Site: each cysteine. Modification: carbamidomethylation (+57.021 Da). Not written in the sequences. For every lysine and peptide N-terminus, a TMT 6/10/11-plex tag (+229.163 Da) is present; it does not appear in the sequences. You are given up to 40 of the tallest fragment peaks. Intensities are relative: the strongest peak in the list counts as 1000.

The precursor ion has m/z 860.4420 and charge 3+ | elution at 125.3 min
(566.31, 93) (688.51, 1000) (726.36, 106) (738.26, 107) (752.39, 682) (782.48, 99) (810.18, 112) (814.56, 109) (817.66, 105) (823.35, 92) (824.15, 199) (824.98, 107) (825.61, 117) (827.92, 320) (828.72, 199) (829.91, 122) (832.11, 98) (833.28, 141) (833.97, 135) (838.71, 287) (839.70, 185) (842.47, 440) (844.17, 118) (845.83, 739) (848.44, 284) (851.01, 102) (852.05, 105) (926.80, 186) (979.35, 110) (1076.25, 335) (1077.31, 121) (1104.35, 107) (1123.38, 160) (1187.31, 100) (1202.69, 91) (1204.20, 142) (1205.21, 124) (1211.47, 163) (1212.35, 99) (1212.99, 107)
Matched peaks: {"848.44": "y7", "979.35": "y8 +M", "1076.25": "y9 +P", "814.56": "b3 +LKN", "566.31": "b6^2 +TSE", "752.39": "b9^2 +QDQ", "1202.69": "b17^2", "1077.31": "y9+i"}
Ranked matches: {"LKNTSEQDQPMGGWEMIR isolated at M+1": "35%", "LKNTSEQ[+0.9840]DQPMGGWEMIR": "25%", "LKN[+0.9840]TSEQDQPMGGWEMIR": "10%", "another sequence or form": "30%"}

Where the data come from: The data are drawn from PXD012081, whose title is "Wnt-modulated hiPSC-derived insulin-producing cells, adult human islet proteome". Sample species: Homo sapiens. Experimental condition: run type: fraction series; material: hiPSC-derived pancreatic endocrine cells and adult pancreatic islets (mixed in TMT pool); extract: basic pH reversed-phase peptide fraction. Proteins were cut into peptides with trypsin. The fragmentation method was CID, and the measurements were made on Orbitrap Fusion. Fragment m/z values are accurate only to about 0.5.